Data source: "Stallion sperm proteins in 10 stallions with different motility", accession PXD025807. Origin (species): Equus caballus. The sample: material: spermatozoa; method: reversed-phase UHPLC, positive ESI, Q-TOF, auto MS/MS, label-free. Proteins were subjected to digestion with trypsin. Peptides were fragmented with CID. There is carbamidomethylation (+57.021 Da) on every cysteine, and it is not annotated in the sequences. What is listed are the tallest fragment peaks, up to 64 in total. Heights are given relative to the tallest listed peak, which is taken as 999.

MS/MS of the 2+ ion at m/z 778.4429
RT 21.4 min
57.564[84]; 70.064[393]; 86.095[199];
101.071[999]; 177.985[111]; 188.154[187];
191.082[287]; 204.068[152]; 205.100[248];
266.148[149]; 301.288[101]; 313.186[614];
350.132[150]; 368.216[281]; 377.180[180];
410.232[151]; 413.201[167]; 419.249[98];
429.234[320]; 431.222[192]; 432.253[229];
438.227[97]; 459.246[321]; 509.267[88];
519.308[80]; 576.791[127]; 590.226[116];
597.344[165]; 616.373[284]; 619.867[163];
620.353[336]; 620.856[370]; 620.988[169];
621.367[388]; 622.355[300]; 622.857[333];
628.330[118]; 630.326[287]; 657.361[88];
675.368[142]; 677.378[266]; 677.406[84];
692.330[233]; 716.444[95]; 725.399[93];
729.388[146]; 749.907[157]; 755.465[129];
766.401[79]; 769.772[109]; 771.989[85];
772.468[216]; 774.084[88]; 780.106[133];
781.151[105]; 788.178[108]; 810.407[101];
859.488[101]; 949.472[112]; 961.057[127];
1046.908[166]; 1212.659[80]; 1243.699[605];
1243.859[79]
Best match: LAQPSVTSGVALSLGR
Estimated confidence: 90%
Modifications: none | Formula: C67H118N20O22 | Intensity explained: 37% | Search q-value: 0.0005 | Order taken from the database: L1-Q3, S5-T7, G9-V10, A11-L12, S13-R16
Marked peaks:
57.564[84] n/a; 70.064[393] immonium P; 86.095[199] immonium L/I;
101.071[999] immonium Q; 177.985[111] n/a; 188.154[187] n/a;
191.082[287] n/a; 204.068[152] n/a; 205.100[248] n/a;
266.148[149] n/a; 301.288[101] n/a; 313.186[614] b3;
350.132[150] n/a; 368.216[281] n/a; 377.180[180] n/a;
410.232[151] b4; 413.201[167] n/a; 419.249[98] n/a;
429.234[320] n/a; 431.222[192] n/a; 432.253[229] y4;
438.227[97] n/a; 459.246[321] n/a; 509.267[88] n/a;
519.308[80] n/a; 576.791[127] n/a; 590.226[116] n/a;
597.344[165] n/a; 616.373[284] y6; 619.867[163] n/a;
620.353[336] n/a; 620.856[370] n/a; 620.988[169] n/a;
621.367[388] n/a; 622.355[300] y13²⁺; 622.857[333] y13²⁺+i;
628.330[118] n/a; 630.326[287] n/a; 657.361[88] n/a;
675.368[142] n/a; 677.378[266] y14-H2O²⁺; 677.406[84] n/a;
692.330[233] n/a; 716.444[95] n/a; 725.399[93] n/a;
729.388[146] n/a; 749.907[157] n/a; 755.465[129] n/a;
766.401[79] b8-H2O; 769.772[109] n/a; 771.989[85] n/a;
772.468[216] y8; 774.084[88] n/a; 780.106[133] n/a;
781.151[105] n/a; 788.178[108] n/a; 810.407[101] n/a;
859.488[101] y9; 949.472[112] n/a; 961.057[127] n/a;
1046.908[166] n/a; 1212.659[80] n/a; 1243.699[605] y13;
1243.859[79] n/a